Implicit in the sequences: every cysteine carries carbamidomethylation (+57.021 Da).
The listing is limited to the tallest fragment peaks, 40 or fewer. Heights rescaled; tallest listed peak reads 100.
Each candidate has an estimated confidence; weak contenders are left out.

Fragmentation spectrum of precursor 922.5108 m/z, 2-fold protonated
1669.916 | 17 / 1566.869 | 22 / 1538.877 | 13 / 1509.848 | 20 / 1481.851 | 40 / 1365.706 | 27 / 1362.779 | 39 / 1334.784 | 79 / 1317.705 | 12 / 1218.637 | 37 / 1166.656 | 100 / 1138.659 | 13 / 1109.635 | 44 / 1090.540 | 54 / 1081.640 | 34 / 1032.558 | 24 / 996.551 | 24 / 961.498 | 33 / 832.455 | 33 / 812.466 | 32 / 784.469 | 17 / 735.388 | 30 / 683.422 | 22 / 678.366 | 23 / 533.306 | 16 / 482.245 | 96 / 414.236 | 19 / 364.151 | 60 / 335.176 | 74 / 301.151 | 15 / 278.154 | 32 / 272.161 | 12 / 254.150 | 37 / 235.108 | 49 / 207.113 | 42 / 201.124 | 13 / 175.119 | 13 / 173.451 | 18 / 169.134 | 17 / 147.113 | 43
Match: LSAAAIREPSLGPVFGMK
ID confidence: 0.99
Other contenders: none in contention
Elemental formula: C83H138N22O23S
Theoretical neutral mass: 1843.0026 Da
Precursor mass error: +2.4 ppm
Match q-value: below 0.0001
Protein match: Formate--tetrahydrofolate ligase (fhs, Q8RHF4)
Location: 86-103
Organism: Fusobacterium nucleatum
Residues the ladder does not order: L1-S2, P9-S10, P13-V14
Fragment matches: y1 at 147.113, b2 at 201.124, b3-H2O at 254.150, b3 at 272.161, y2 at 278.154, int(SAAA) at 301.151, y3 at 335.176, b5 at 414.236, y4 at 482.245, y6 at 678.366, b7 at 683.422, y7 at 735.388, a8 at 784.469, b8 at 812.466, b10 at 996.551, y10 at 1032.558, a11 at 1081.640, b11 at 1109.635, a12 at 1138.659, b12 at 1166.656, y12 at 1317.705, a14 at 1334.784, b14 at 1362.779, a15 at 1481.851, b15 at 1509.848, a16 at 1538.877, b16 at 1566.869
Probable co-eluting peptide: SFELFKEEGIESISAR, charge 2, m/z 921.47; its peaks: y1 at 175.119, b2 at 235.108, b3 at 364.151, y5 at 533.306, y8 at 832.455, y9 at 961.498, y10 at 1090.540, y11 at 1218.637, y12 at 1365.706

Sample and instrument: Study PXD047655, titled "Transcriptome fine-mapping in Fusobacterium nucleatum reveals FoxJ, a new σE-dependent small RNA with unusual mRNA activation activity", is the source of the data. The sample material stems from Fusobacterium nucleatum subsp. nucleatum ATCC 23726. Sample conditions: strain: ATCC 23726; material: cells; genome: NZ_CP028109.1. The enzyme used for digestion was trypsin. Fragmentation: HCD; instrument: Orbitrap Fusion.